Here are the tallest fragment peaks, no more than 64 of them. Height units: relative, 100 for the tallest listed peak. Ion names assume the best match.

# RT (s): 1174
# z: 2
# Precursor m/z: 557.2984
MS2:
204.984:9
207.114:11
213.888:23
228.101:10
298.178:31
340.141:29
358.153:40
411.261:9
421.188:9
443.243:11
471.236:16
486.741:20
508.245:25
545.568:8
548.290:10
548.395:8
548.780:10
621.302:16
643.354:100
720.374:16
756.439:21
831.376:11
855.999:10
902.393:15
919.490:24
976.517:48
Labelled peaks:
643.354 y5
756.439 y6
919.490 y7
976.517 y8
358.153 b3
471.236 b4
340.141 b3-H2O
443.243 a4
548.290 precursor-H2O^2+
548.780 precursor-NH3^2+
Possible identities:
1. HGYIPGK(lac)NR: 85%
PTMs: lactylation on K7
Monoisotopic mass: 1112.5727 Da
Precursor mass error: +8.6 ppm
Intensity explained: 57%
Bonds covered: 4 of 8
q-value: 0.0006
Protein match: Coronin-1C (CORO1C, Q9ULV4)
Protein's organism: Homo sapiens
Neutral mass: 1112.582 Da
Order not shown by the fragments: P5-R9

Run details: Sample from Homo sapiens. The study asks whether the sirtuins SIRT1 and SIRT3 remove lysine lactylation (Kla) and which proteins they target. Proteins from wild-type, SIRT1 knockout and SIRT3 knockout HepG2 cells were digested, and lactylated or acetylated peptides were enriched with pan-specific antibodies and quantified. Sample details: strain: HepG2; material: cells; health: hepatoblastoma; genotype: SIRT1 knockout; extract: lysine lactylation peptide enrichment (pan anti-Kla). Enzymatic digestion was performed using trypsin. Instrument = Q Exactive HF; fragmentation = HCD.